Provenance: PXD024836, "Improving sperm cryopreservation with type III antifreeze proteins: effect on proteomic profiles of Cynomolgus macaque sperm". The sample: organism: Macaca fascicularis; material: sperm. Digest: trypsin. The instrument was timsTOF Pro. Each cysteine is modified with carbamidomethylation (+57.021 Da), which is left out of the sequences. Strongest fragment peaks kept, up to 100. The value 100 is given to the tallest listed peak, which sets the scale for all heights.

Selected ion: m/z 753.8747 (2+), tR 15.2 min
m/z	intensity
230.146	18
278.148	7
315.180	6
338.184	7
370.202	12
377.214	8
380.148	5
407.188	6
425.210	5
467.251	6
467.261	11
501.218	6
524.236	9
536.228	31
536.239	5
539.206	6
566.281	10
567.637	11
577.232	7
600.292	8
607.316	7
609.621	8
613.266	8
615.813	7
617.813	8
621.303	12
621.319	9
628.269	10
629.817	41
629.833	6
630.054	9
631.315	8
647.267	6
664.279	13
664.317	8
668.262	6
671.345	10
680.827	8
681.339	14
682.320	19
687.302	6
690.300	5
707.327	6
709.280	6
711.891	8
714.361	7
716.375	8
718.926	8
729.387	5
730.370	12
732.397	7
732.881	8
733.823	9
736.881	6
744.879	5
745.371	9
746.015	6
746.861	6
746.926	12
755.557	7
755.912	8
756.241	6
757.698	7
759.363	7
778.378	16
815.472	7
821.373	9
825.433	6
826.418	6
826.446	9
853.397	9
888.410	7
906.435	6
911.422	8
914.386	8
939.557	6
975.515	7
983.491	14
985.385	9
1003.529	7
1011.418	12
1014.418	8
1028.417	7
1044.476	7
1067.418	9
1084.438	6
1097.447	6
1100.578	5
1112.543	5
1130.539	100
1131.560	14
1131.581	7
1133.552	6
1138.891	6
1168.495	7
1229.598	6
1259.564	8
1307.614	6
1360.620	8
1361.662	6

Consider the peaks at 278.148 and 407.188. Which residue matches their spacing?
The separation is 129.040, consistent with glutamate (E) at residue mass 129.043.

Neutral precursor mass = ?
Taking the proton mass 1.00728 off the m/z and then multiplying by 2 gives 1505.735 Da.

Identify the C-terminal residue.
Lysine, written K.

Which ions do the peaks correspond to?
278.148: y2 +MK; 407.188: y3 +E; 536.239: y4 +E; 664.279: y5 +Q; 1130.539: y9; 629.833: y10++ +K; 377.214: b3 +FTK; 730.370: b6 +PQQ; 1100.578: b9 +LQE; 1229.598: b10 +E; 1360.620: b11 +M; 680.827: b11++; 647.267: y5-NH3; 759.363: y6-H2O; 888.410: y7-NH3; 1112.543: y9-H2O; 621.319: y10-NH3++; 671.345: y11-H2O++; 826.446: b7-NH3; 744.879: precursor-H2O++; 745.371: precursor-NH3++; 370.202: int. QQL

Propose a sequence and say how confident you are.
FTKPQQLQEEMK
Confidence in the match: 99%

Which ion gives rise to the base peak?
It is y9 at m/z 1130.539: the last 9 residues (PQQLQEEMK), charge 1+.

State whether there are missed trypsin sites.
None.

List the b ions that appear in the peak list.
b3, b6, b9, b10 and b11.